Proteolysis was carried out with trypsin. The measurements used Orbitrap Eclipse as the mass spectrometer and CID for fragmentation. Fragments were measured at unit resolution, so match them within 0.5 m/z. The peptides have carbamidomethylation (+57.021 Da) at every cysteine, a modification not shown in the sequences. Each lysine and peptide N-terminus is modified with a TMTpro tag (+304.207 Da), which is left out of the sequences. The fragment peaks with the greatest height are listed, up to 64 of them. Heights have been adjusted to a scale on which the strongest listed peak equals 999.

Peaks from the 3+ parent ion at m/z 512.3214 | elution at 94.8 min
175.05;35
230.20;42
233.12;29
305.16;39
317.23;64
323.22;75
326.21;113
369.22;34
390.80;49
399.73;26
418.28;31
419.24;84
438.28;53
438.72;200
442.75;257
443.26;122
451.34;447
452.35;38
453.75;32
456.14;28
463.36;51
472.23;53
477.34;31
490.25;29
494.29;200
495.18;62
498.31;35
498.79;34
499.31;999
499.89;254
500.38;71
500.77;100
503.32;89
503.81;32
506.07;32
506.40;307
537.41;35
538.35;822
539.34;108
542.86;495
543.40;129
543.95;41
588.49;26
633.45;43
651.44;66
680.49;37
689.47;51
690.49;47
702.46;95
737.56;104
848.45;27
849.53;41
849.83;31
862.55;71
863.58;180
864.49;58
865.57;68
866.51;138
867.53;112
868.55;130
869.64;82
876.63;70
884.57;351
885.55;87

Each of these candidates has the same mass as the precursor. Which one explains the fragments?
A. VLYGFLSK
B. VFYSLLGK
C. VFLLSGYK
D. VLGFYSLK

Choice A (VLYGFLSK). Matches among the b and y ions: 8 for A, 1 for B, 2 for C and 4 for D.

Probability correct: 99%
Peak identities: y3++ 326.21, y4++ 399.73, y5-H2O++ 419.24, b5++ 442.75, y1 451.34, y1 isotope 452.35, b6++ 499.31, precursor-H2O+++ 506.40, y2 538.35, y2 isotope 539.34, b7++ 542.86, y3-H2O 633.45, y3 651.44, b3 680.49, b4 737.56, b5-H2O 866.51, b5 884.57, b5 isotope 885.55